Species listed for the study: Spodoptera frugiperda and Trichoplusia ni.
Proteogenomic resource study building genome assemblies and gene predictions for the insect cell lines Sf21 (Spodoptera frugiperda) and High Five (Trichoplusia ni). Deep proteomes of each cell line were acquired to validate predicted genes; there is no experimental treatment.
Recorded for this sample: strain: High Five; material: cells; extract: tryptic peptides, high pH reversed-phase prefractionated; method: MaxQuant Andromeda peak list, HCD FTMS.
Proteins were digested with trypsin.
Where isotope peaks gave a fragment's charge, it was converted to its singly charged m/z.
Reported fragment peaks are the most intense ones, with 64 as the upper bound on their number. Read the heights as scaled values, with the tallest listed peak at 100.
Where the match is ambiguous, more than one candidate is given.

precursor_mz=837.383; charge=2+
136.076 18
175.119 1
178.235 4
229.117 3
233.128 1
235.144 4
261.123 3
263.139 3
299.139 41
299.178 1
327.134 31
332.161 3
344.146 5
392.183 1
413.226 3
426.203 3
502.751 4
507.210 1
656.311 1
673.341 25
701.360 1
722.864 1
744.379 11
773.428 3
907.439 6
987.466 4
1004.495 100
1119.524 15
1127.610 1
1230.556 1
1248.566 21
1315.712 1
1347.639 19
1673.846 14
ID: YYVEDPYAPYHTR
Conf.: 0.99
Mods: none
Molecular formula: C79H104N18O23
Calculated monoisotopic mass: 1672.7522 Da
Intensity explained: 92%
Cleavages seen: 9 of 12
Taxon: Trichoplusia ni
Fragment annotation:
136.076	imm(Y)
175.119	y1
229.117	internal-VE
233.128	internal-PY-CO
235.144	internal-YV-CO
261.123	internal-PY
263.139	internal-YV
299.139	a2
327.134	b2
332.161	internal-PYA
344.146	internal-VED
392.183	internal-YVE
413.226	y3
426.203	b3
502.751	y8++
507.210	internal-YVED
656.311	y5-NH3
673.341	y5
744.379	y6
907.439	y7
987.466	y8-NH3
1004.495	y8
1119.524	y9
1230.556	y10-H2O
1248.566	y10
1347.639	y11